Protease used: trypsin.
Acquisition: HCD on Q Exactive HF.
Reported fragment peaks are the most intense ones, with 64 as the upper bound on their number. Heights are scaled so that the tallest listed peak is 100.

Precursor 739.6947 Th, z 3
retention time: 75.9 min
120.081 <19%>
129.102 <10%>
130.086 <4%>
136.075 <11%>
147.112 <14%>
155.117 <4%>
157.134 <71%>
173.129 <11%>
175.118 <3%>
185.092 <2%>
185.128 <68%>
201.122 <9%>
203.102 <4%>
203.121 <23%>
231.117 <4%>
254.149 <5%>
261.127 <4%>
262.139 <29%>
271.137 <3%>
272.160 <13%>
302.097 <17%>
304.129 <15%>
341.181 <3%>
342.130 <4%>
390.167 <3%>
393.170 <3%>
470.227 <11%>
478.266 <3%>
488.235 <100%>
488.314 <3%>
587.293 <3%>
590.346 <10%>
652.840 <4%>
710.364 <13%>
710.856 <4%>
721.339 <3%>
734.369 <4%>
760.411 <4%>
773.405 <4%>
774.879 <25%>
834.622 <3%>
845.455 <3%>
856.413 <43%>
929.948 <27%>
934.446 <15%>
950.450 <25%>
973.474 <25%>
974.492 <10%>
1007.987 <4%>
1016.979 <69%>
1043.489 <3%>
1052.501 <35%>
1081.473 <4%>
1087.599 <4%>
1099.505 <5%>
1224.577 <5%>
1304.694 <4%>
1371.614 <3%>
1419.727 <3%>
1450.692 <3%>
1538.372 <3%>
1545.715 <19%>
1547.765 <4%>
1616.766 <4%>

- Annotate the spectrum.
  [(488.235, "y4"), (157.134, "a2"), (1016.979, "y17²⁺"), (185.128, "b2"), (856.413, "y14²⁺"), (1052.501, "y18²⁺"), (262.139, "y2"), (929.948, "y15²⁺"), (973.474, "y16²⁺"), (774.879, "y13²⁺"), (120.081, "immonium F"), (934.446, "y8"), (147.112, "y1"), (272.160, "b3"), (710.364, "y12²⁺"), (136.075, "immonium Y"), (470.227, "y4-H2O"), (129.102, "y1-H2O"), (254.149, "b3-H2O"), (734.369, "b13²⁺"), (130.086, "y1-NH3"), (1007.987, "y17-H2O²⁺"), (652.840, "y11²⁺"), (1304.694, "y11"), (342.130, "int. PED"), (1043.489, "y18-H2O²⁺"), (341.181, "b4-H2O"), (587.293, "y5"), (1419.727, "y12"), (1450.692, "b13-NH3"), (185.092, "int. PS")]

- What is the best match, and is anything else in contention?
  #1 IASSFYEDTLRPSYVPEDK (almost certain)

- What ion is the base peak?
  That peak, m/z 488.235, is y4: the last 4 residues (PEDK), charge 1+.

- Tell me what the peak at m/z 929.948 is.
  The signal at m/z 929.948 corresponds to y15²⁺, namely the last 15 residues (FYEDTLRPSYVPEDK), charge 2+.